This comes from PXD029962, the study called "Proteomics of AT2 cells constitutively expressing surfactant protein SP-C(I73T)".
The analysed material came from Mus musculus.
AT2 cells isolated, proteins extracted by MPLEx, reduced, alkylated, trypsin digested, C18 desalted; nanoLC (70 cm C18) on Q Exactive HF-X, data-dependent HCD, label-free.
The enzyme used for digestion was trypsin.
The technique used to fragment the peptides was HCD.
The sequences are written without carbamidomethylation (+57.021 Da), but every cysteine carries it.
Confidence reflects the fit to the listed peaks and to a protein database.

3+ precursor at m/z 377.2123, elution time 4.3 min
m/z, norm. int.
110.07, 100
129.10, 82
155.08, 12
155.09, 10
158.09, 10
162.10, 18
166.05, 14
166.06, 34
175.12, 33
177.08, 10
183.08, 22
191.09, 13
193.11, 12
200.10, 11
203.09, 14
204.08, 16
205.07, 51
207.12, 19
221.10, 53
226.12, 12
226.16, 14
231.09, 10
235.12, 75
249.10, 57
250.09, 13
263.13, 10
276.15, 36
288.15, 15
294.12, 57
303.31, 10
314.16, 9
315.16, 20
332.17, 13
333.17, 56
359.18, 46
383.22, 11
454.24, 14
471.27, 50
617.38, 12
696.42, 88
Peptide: AQPHPKPQAR, probability 0.90
Matched intensity: 29% | Neutral mass: 1128.615 Da | Residues whose order the peaks leave open: A1-Q2, P3-H4, P5-K6, P7-A9
Fragment ions: {"y(1) +R": 175.12, "y(4) +PQA": 471.27, "y(6) +PK": 696.42, "b(2) +AQ": 200.10, "y(1)-NH3": 158.09, "y(4)-NH3": 454.24, "b(2)-NH3": 183.08, "int. PHP": 332.17, "imm(H)": 110.07}